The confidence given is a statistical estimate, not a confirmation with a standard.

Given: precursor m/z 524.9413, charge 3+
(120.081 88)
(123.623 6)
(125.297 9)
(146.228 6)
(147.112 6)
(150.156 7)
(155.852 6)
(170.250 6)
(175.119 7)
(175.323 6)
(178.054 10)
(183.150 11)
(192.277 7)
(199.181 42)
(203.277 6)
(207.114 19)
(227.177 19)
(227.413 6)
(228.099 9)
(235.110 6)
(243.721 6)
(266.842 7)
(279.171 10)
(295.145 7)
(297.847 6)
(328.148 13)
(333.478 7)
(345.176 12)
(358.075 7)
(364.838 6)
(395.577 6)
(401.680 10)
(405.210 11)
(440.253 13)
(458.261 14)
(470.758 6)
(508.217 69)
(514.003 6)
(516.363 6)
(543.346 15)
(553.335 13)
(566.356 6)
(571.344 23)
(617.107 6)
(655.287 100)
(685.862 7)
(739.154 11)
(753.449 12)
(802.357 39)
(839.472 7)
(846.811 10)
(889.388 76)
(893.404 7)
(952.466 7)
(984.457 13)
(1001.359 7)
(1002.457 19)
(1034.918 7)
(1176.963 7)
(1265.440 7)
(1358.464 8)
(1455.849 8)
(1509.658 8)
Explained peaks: y1 (175.119); y3 (405.210); y4 (508.217); y5 (655.287); y5^2+ (328.148); y6 (802.357); y6^2+ (401.680); y7 (889.388); b2 (227.177); b6 (571.344); y8-H2O (984.457); b6-H2O (553.335); b8-H2O (753.449); a2 (199.181); int SF-CO (207.114); int SF (235.110); int FF (295.145); int STGV (345.176); imm(F) (120.081)
Candidate: LLSTGVLSFFCTER - high
Molecular formula: C71H113N17O21S | Precursor error: +0.2 ppm | Explained intensity: 62% | Protein: Elongator complex protein 1 (elp1, O59704) | Location: 587-600 | Protein's organism: Schizosaccharomyces pombe | Observed mass: 1571.802 Da | Stretches of unproven order: S3-V6, T12-E13

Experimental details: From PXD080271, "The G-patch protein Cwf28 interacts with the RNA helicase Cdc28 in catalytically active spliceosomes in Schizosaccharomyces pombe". Sample from Schizosaccharomyces pombe. Sample conditions: strain: h- cwf28-TAP::KanMX4; genotype: Cwf28 C-terminally TAP-tagged; material: tandem affinity purification eluate from cells; treatment: bait: Cwf28-TAP; medium: YE + 5S, 32 °C; extract: tandem affinity purification, tryptic digest. For digestion, trypsin was used. The fragmentation method was HCD, and the measurements were made on LTQ Orbitrap Elite.